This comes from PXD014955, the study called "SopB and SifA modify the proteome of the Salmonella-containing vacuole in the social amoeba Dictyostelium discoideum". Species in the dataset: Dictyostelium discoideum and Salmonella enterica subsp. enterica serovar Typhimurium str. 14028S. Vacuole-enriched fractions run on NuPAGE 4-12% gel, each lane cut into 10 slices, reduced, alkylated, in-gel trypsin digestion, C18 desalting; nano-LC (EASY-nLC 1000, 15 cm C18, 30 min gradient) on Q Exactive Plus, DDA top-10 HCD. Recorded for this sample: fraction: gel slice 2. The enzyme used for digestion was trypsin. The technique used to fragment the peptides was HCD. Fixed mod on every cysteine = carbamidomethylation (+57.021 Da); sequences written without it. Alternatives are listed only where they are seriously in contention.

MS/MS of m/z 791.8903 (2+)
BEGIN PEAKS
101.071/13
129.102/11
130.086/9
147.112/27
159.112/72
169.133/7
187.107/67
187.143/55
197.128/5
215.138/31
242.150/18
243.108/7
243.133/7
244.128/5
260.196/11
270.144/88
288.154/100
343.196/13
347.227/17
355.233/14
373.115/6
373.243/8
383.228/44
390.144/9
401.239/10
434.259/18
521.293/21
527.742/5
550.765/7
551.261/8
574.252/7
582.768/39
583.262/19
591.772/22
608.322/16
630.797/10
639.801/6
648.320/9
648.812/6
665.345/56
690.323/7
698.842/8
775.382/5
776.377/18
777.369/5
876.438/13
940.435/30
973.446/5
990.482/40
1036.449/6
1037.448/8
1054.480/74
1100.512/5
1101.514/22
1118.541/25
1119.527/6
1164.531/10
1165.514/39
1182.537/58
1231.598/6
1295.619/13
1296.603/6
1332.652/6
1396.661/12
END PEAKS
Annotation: 147.112 (y1 +K), 260.196 (y2 +L), 347.227 (y3 +S), 434.259 (y4 +S), 521.293 (y5 +S), 608.322 (y6 +S), 665.345 (y7 +G), 940.435 (y9 +M[+15.9949]Q), 1054.480 (y10 +N), 527.742 (y10^2), 1182.537 (y11 +Q), 591.772 (y11^2), 1295.619 (y12 +I), 648.320 (y12^2), 1396.661 (y13 +T), 698.842 (y13^2), 187.107 (b2 +SV), 288.154 (b3 +T), 401.239 (b4 +I), 129.102 (y1-H2O), 130.086 (y1-NH3), 776.377 (y8-NH3), 876.438 (y9-CH4SO), 990.482 (y10-CH4SO), 1037.448 (y10-NH3), 1118.541 (y11-CH4SO), 1164.531 (y11-H2O), 1165.514 (y11-NH3), 582.768 (y11-H2O^2), 583.262 (y11-NH3^2), 639.801 (y12-NH3^2), 690.323 (y13-NH3^2), 270.144 (b3-H2O), 383.228 (b4-H2O), 159.112 (a2), 373.243 (a4), 187.143 (internal TI-CO), 197.128 (internal TI-H2O), 215.138 (internal TI), 242.150 (internal IQ), 243.108 (internal QN), 343.196 (internal TIQ), 390.144 (internal QNM[+15.9949]), 101.071 (immonium Q)
Assignment: SVTIQNM[+15.9949]QGSSSSLK [very strong, 99%]
Modified residues: oxidation on M7; Chemical formula: C63H111N19O26S; Intensity explained: 89%; Bond coverage: 12 of 14; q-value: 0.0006; Source protein: Uncharacterized protein (DDB_G0273247, Q557C7); Neutral mass: 1581.766 Da; Order not shown by the fragments: S1-V2, M7-Q8